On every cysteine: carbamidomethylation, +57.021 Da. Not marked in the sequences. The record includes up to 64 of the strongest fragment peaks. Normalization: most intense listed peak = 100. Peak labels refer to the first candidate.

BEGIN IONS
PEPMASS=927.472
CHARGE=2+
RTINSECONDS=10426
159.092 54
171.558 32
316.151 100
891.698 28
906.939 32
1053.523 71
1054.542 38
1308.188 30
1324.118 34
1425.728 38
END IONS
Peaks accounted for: 316.151 -> b3; 1053.523 -> y9; 159.092 -> immonium W; 1425.728 -> y12
Assignment: SDLIWSVPEMVSYLSK, probability 0.60
Neutral mass: 1852.929 Da

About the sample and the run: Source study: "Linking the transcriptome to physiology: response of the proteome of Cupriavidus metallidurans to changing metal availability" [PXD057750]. Biological source: Cupriavidus metallidurans CH34. Peptides were produced with trypsin as the protease. Instrument used: Orbitrap Exploris 480. Fragmentation used: HCD.